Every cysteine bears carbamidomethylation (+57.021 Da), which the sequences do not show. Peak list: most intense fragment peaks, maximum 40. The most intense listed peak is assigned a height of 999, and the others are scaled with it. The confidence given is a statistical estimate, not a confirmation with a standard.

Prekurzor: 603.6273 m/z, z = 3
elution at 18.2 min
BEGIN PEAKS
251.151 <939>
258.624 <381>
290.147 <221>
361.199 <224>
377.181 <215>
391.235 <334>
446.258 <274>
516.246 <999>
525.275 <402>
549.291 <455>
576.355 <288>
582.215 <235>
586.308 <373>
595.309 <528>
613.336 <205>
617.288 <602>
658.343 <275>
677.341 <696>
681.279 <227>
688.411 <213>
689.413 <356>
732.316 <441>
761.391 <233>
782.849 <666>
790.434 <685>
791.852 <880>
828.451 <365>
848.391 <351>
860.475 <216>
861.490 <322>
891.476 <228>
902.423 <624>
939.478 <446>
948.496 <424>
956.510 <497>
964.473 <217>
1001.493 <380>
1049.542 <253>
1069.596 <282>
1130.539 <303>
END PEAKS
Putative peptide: LIEEGHEVGLDTPEDR (0.99)
Modified residues: none
Formula: C76H121N21O30
Monoisotopic mass: 1807.8588 Da
Intensity explained: 37%
Precursor neutral mass: 1807.860 Da
Ions assigned: 258.624 [y4(2+)], 290.147 [y2], 516.246 [y4], 617.288 [y5], 732.316 [y6], 782.849 [y14-H2O(2+)], 791.852 [y14(2+)], 848.391 [y15(2+)], 902.423 [y8], 964.473 [b9], 1001.493 [y9], 1130.539 [y10]
Looks chimeric with: HLQGLPDVAEK (2+), giving 251.151 [b2], 446.258 [y4], 658.343 [y6], 761.391 [b7], 828.451 [y8], 956.510 [y9], 1069.596 [y10]

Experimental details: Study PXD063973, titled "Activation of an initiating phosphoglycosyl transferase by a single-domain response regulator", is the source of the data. The sample derives from Myxococcus xanthus DK 1622. Sample details: strain: DK1622 background; material: cells. The peptides result from digestion with trypsin. Mass spectrometer Orbitrap Exploris 480, fragmentation HCD.